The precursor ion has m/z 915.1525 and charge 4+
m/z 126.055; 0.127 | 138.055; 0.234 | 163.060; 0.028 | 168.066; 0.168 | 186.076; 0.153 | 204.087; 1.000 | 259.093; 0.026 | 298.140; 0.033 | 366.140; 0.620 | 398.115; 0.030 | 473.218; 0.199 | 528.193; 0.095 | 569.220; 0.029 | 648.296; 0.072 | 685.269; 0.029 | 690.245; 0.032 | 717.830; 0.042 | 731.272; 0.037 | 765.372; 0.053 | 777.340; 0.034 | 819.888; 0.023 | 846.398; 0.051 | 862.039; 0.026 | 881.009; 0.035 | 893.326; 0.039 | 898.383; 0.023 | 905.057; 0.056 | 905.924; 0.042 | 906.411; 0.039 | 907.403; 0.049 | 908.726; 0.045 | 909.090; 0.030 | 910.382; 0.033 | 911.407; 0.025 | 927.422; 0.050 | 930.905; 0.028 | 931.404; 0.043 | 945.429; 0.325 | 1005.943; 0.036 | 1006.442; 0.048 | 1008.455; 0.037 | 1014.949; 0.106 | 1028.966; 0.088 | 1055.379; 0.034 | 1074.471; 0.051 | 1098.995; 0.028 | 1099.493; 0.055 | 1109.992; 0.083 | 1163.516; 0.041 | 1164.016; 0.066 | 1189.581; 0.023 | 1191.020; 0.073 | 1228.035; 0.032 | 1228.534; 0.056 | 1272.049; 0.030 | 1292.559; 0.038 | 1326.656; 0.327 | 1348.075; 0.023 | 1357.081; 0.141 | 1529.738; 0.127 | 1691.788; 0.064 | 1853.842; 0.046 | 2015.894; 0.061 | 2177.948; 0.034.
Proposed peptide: EQEAEKVDEEEGEKTEPAPAEEQ(deam)EPAEGTDQ(deam)AR (more likely than not, 80%)
Measured neutral mass: 3656.581 Da
Explained peaks:
  298.140 internal EPA
  473.218 y9++
  569.220 b5-H2O
  648.296 y6
  685.269 internal PAEEQ(deam)E
  777.340 y7
  862.039 b23+++
  905.057 b24+++
  911.407 b8-H2O
  927.422 y9-H2O
  930.905 b16++
  931.404 b16++ M+1
  945.429 y9
  1005.943 b18-H2O++
  1006.442 b18-NH3++
  1014.949 b18++
  1074.471 y10
  1098.995 b20++
  1099.493 b20++ M+1
  1163.516 b21++
  1164.016 b21++ M+1
  1228.035 b22++
  1228.534 b22++ M+1
  1292.559 b23++
  1348.075 b24-H2O++
  1357.081 b24++

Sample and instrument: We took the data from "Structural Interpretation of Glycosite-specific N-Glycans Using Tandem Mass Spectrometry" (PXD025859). Conditions of this sample: organism: Mus musculus; material: brain; treatment: sialidase. Enzyme: trypsin. Tandem mass spectra were obtained on Orbitrap Fusion Lumos by means of HCD fragmentation.